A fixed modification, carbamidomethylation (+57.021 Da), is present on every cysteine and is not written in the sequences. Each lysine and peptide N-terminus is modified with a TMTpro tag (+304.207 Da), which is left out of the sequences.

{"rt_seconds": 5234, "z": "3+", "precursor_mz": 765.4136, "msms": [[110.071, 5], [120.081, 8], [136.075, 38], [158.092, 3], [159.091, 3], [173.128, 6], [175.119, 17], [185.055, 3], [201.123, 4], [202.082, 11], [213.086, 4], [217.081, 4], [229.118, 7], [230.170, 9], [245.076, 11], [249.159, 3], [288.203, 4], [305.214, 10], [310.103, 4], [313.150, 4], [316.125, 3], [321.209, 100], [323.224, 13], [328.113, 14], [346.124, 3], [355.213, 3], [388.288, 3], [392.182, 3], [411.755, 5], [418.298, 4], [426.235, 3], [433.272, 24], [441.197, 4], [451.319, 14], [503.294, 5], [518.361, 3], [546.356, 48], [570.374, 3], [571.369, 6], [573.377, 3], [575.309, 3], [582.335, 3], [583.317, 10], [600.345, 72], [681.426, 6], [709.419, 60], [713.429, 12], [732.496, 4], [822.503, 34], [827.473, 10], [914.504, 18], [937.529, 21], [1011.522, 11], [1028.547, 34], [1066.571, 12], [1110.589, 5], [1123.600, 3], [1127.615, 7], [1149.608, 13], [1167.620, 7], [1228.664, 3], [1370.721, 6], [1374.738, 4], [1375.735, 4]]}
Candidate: QLYIDETVNSNIPTNLR - firm
Mods: only the fixed ones
Molecular formula: C94[13C]7H165N25[15N]2O33
Organism: Homo sapiens
Precursor neutral mass: 2293.219 Da
Residues whose order the peaks leave open: T14-N15
Peak assignments: 136.075 (immonium Y), 158.092 (y1-17), 173.128 (int(TV-28)), 175.119 (y1), 201.123 (int(TV)), 202.082 (int(NS)), 217.081 (int(DE-28)), 229.118 (int(ID)), 245.076 (int(DE)), 288.203 (y2), 305.214 (whole tag), 313.150 (int(PTN)), 316.125 (int(NSN)), 328.113 (int(DET-18)), 346.124 (int(DET)), 392.182 (int(YID)), 426.235 (int(NIPT)), 433.272 (b1), 503.294 (y4), 518.361 (a2), 546.356 (b2), 582.335 (y5-18), 583.317 (y5-17), 600.345 (y5), 681.426 (a3), 709.419 (b3), 713.429 (y6), 822.503 (b4), 827.473 (y7), 914.504 (y8), 937.529 (b5), 1011.522 (y9-17), 1028.547 (y9), 1066.571 (b6), 1110.589 (y10-17), 1127.615 (y10), 1149.608 (b7-18), 1167.620 (b7), 1228.664 (y11)

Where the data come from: This one is from Homo sapiens. Peptides were produced with trypsin as the protease. Instrument: Orbitrap Exploris 480 (fragmentation by HCD).